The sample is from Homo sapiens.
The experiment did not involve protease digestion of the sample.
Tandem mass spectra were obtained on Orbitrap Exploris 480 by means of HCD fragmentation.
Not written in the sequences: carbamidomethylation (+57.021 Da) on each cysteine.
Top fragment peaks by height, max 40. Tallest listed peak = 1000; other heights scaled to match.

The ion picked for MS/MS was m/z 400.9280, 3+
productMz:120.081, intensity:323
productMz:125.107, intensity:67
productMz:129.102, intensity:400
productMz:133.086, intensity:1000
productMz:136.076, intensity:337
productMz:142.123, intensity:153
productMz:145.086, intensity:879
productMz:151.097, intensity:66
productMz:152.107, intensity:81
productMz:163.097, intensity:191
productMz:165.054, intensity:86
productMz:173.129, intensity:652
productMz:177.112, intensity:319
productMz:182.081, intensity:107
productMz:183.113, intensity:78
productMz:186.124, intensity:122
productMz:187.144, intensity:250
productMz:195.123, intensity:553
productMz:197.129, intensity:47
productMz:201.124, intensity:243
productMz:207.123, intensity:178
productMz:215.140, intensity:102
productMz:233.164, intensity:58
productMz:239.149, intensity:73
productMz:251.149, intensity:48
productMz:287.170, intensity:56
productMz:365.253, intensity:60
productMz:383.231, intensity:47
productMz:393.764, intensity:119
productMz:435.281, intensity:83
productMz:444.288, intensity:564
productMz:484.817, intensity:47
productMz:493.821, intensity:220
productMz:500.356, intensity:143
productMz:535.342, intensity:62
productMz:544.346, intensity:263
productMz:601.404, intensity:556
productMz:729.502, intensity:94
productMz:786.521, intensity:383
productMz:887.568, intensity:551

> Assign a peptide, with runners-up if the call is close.
LTVTGKTVRLL
Est. probability: 99%

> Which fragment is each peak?
  187.144 a2
  197.129 b2-H2O
  215.140 b2
  287.170 int TGK
  365.253 y6^2
  393.764 y7^2
  435.281 y8-H2O^2
  444.288 y8^2
  484.817 y9-H2O^2
  493.821 y9^2
  500.356 y4
  535.342 b10^2
  544.346 y10^2
  601.404 y5
  729.502 y6
  786.521 y7
  887.568 y8

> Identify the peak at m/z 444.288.
m/z 444.288: y8^2, the last 8 residues (TGKTVRLL), charge 2+.